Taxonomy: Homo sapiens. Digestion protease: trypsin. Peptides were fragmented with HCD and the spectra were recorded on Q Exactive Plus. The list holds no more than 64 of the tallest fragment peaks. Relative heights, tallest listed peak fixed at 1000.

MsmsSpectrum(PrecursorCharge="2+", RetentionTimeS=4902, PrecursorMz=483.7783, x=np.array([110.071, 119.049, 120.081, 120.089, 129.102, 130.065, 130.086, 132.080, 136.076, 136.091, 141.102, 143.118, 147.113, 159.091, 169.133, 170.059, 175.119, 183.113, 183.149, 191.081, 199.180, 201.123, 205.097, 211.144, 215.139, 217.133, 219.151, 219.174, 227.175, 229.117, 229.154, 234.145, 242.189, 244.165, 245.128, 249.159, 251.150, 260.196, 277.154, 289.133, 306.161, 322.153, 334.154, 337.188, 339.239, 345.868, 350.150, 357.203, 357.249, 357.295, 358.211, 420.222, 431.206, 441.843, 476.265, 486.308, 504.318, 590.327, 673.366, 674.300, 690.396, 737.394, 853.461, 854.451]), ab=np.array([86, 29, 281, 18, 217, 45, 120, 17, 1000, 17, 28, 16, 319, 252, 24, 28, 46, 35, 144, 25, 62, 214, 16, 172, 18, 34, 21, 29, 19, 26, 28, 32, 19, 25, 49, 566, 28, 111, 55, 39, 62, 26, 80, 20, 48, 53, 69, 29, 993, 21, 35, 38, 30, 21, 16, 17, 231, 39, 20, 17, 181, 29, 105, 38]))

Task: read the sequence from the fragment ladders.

The precursor is at m/z 483.7783, its charge is 2+, and its neutral mass is 965.542 Da.

y ladder, read from the C-terminal end, beginning with water plus a proton (19.018):
y1 147.113: +128.095 = K
y2 260.196: +113.083 = L/I
y3 357.249: +97.053 = P
y4 504.318: +147.069 = F
y5 690.396: +186.078 = W
y6 853.461: +163.065 = Y
Step from the last y ion to MH+: 113.09 = L/I

The assignment is LYWFPLK, and calculation gives its mass as 965.537 Da. The mass differences alone cannot distinguish L from I.

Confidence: confident, 99%
Ion assignments: 147.113 = y1; 260.196 = y2; 357.249 = y3; 504.318 = y4; 690.396 = y5; 853.461 = y6; 277.154 = b2; 129.102 = y1-H2O; 130.086 = y1-NH3; 339.239 = y3-H2O; 486.308 = y4-H2O; 673.366 = y5-NH3; 337.188 = y5-NH3++; 249.159 = a2; 183.149 = int. PL-CO; 211.144 = int. PL; 217.133 = int. FP-CO; 245.128 = int. FP; 306.161 = int. WF-CO; 322.153 = int. YW-CO; 334.154 = int. WF; 350.150 = int. YW; 358.211 = int. FPL; 431.206 = int. WFP; 120.081 = imm(F); 136.076 = imm(Y); 159.091 = imm(W)